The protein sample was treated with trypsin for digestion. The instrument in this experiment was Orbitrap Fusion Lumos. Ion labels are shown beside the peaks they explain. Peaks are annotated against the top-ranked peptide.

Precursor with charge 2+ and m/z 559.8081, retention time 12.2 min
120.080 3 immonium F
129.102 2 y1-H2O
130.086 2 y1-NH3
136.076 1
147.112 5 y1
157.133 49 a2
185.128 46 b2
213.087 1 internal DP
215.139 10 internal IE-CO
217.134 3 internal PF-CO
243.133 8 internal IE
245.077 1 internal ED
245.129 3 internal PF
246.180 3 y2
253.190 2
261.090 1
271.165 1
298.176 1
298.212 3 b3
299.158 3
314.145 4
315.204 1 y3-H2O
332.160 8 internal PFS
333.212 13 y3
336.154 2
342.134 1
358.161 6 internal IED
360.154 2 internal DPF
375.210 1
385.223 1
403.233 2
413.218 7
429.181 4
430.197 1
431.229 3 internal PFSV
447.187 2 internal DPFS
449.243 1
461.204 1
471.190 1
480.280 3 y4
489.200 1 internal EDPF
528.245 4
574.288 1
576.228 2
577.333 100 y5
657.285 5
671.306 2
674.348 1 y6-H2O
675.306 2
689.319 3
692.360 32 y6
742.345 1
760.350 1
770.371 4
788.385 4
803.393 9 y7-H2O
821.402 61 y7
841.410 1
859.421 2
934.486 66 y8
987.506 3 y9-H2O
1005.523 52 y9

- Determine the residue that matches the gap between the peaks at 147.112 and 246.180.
  The residue mass of valine (V) is 99.068, which matches the gap of 99.068.

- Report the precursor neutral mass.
  With 1.00728 as the proton mass, (m/z − 1.00728) × 2 = 1117.602 Da.

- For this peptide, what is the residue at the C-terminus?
  K (lysine).

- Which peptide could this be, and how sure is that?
  IAIEDPFSVK (0.99)

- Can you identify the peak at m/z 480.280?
  The ion at m/z 480.280 is y4, corresponding to the last 4 residues (FSVK), charge 1+.